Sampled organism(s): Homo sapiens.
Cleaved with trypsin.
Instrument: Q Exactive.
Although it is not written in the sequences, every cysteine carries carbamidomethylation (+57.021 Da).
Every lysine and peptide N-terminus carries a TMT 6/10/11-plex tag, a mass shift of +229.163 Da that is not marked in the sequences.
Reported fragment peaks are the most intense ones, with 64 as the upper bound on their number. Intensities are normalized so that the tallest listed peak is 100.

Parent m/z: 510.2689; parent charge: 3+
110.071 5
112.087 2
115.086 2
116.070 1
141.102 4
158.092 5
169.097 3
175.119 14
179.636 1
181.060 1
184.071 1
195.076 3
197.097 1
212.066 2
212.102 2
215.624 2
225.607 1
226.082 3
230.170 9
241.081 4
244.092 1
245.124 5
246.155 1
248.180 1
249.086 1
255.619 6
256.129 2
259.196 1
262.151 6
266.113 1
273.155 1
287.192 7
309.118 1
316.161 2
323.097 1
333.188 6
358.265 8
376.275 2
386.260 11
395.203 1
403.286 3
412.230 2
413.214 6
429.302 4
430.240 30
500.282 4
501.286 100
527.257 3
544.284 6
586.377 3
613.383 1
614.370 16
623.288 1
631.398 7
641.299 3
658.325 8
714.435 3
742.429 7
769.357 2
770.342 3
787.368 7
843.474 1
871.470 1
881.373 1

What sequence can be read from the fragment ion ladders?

At charge 3+, a precursor m/z of 510.2689 gives a neutral mass of 1527.785 Da.

Beginning at water plus a proton (19.018), read the y ions from the C-terminus:
y1 175.119: +156.101 = R
y2 262.151: +87.032 = S
y3 333.188: +71.037 = A
y4 430.240: +97.052 = P
y5 544.284: +114.044 = N
y6 658.325: +114.041 = N
y7 787.368: +129.043 = E
Mass difference, last y ion to MH+: 741.42 = a gap that this step does not resolve

b ladder (N-terminus first), start = proton (1.007):
b1 287.192: +286.185 = G with the terminal +229.16
b2 386.260: +99.068 = V
b3 501.286: +115.026 = D
b4 614.370: +113.084 = L/I
b5 742.429: +128.059 = Q
b6 871.470: +129.041 = E

The peptide GVDLQENNPASR is the match, with a theoretical mass of 1527.784 Da. The ladders do not distinguish L from I.

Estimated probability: 99%
Identified fragments:
m/z 112.087: immonium R-NH3
m/z 141.102: int(PA-CO)
m/z 158.092: y1-NH3
m/z 169.097: int(PA)
m/z 175.119: y1
m/z 212.102: int(NP)
m/z 215.624: y4++
m/z 226.082: int(EN-H2O)
m/z 230.170: whole tag
m/z 244.092: int(EN)
m/z 245.124: y2-NH3
m/z 256.129: int(PAS)
m/z 259.196: a1
m/z 262.151: y2
m/z 287.192: b1
m/z 316.161: y3-NH3
m/z 333.188: y3
m/z 358.265: a2
m/z 386.260: b2
m/z 412.230: y4-H2O
m/z 413.214: y4-NH3
m/z 430.240: y4
m/z 501.286: b3
m/z 527.257: y5-NH3
m/z 544.284: y5
m/z 586.377: a4
m/z 614.370: b4
m/z 641.299: y6-NH3
m/z 658.325: y6
m/z 714.435: a5
m/z 742.429: b5
m/z 769.357: y7-H2O
m/z 770.342: y7-NH3
m/z 787.368: y7
m/z 843.474: a6
m/z 871.470: b6